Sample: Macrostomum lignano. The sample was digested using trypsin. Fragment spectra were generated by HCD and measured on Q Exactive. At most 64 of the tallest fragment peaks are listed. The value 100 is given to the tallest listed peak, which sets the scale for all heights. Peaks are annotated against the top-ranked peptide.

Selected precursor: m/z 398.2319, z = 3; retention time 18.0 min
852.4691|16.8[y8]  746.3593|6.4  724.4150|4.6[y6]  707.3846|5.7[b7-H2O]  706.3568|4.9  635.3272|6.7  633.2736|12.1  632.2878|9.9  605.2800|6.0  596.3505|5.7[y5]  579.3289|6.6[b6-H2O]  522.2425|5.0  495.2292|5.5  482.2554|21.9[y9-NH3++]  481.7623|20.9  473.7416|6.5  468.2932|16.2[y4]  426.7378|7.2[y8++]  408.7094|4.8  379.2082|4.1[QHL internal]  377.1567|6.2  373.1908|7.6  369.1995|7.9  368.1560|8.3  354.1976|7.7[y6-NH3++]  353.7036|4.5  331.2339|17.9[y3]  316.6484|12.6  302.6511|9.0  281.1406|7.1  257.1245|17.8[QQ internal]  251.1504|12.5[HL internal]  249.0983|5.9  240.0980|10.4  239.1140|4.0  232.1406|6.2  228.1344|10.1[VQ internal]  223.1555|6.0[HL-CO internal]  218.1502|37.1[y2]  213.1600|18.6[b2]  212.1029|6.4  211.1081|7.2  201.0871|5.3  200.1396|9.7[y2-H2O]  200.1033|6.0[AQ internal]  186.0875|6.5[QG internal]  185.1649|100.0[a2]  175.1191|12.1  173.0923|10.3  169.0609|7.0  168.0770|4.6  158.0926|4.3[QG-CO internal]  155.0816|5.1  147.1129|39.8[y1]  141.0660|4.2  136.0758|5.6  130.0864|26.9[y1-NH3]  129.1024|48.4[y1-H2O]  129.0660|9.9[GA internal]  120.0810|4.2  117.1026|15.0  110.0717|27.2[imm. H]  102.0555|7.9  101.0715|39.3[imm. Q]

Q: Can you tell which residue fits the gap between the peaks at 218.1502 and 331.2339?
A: The two peaks differ by 113.0837; this matches leucine or isoleucine (L/I), residue mass 113.0841.

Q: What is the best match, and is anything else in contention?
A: IVQGAQQHLAK
Conf.: 99%
Alternative assignments: none close